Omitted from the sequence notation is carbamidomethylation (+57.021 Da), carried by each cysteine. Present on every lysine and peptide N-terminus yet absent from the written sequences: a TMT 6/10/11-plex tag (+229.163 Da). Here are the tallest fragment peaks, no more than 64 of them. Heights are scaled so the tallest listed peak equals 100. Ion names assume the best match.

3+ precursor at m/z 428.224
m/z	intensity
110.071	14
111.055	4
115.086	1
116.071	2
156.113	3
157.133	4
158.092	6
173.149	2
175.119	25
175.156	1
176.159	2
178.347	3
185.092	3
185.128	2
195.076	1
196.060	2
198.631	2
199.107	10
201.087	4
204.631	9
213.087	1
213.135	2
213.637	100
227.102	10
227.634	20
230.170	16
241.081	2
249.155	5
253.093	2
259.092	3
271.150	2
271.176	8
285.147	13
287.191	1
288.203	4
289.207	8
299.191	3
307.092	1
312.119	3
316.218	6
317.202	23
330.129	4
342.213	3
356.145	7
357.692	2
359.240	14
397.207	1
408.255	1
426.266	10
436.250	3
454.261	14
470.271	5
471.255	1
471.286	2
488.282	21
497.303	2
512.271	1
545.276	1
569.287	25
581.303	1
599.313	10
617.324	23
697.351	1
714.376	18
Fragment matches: 175.119: y1 +R | 288.203: y2 +I | 359.240: y3 +A | 488.282: y4 +E | 617.324: y5 +E | 714.376: y6 +P | 357.692: y6(2+) | 317.202: b1 +S | 454.261: b2 +H | 227.634: b2(2+) | 569.287: b3 +D | 285.147: b3(2+) | 158.092: y1-NH3 | 271.176: y2-NH3 | 342.213: y3-NH3 | 470.271: y4-H2O | 471.255: y4-NH3 | 599.313: y5-H2O | 697.351: y6-NH3 | 436.250: b2-H2O | 289.207: a1 | 426.266: a2 | 157.133: internal AI-CO | 185.092: internal DP-CO | 185.128: internal AI | 199.107: internal PE-CO | 201.087: internal EA | 213.087: internal DP | 227.102: internal PE | 241.081: internal EE-H2O | 253.093: internal HD | 259.092: internal EE | 312.119: internal EEA-H2O | 330.129: internal EEA | 356.145: internal PEE | 110.071: immonium H | 230.170: intact tag
Call: SHDPEEAIR [99%]
Modified residues: only the fixed ones | Formula: C51[13C]4H88N15[15N]O19 | Bonds covered: 8 of 8 | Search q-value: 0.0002 | Observed mass: 1281.650 Da | Residues whose order the peaks leave open: none

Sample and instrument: Species in the dataset: Homo sapiens and Mus musculus. Experimental condition: material: patient-derived xenograft tumor; clinical group: ER-positive breast cancer; fraction: 04. The proteins were cleaved with trypsin. Spectra from LTQ Orbitrap, fragmentation method HCD.